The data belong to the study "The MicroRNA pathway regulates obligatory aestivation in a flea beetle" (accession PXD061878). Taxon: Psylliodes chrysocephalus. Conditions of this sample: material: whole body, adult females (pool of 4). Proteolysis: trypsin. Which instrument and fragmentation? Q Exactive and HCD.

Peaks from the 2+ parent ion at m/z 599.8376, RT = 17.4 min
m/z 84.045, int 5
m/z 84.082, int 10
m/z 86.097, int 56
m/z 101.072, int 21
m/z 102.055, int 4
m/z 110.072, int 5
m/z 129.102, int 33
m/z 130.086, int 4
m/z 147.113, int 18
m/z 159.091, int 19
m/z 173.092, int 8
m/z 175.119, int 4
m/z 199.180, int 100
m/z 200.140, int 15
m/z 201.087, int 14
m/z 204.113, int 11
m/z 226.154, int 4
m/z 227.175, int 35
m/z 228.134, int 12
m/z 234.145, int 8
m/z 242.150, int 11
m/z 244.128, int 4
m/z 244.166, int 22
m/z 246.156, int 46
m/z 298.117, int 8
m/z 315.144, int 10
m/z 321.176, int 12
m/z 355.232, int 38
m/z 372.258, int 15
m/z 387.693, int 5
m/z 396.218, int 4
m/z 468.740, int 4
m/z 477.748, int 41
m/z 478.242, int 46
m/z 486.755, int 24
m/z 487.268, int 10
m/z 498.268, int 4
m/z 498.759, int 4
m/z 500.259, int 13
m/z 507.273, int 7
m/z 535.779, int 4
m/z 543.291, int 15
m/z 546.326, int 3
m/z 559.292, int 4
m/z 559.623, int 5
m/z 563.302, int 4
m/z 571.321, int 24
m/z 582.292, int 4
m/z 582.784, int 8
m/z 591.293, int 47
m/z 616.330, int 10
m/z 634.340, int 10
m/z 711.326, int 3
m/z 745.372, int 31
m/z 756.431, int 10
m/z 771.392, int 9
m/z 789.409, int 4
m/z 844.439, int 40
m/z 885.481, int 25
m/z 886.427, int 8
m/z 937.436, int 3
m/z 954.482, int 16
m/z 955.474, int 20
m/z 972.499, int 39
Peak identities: 147.113 y1 +K; 244.166 y2 +P; 372.258 y3 +K; 616.330 y5 +ED; 745.372 y6 +E; 844.439 y7 +V; 972.499 y8 +Q; 486.755 y8++; 543.291 y9++ +I; 227.175 b2 +LI; 355.232 b3 +Q; 129.102 y1-H2O; 130.086 y1-NH3; 226.154 y2-H2O; 954.482 y8-H2O; 955.474 y8-NH3; 477.748 y8-H2O++; 478.242 y8-NH3++; 199.180 a2; 200.140 internal QV-CO; 228.134 internal QV; 242.150 internal IQ; 244.128 internal DK; 84.045 immonium E-H2O; 84.082 immonium K-NH3; 86.097 immonium L/I; 101.072 immonium Q; 102.055 immonium E
Possible peptides:
1. LIQVEEDKPK, probability 99%
Mods: none | Elemental formula: C53H91N13O18 | Calculated mass: 1197.6605 Da | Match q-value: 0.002 | Observed mass: 1197.661 Da | Residues the ladder does not order: E6-D7
Probably co-isolated: EALDHAIESSK (2+), giving 201.087 b2; 234.145 y2; 321.176 y3; 563.302 y5; 634.340 y6; 886.427 y8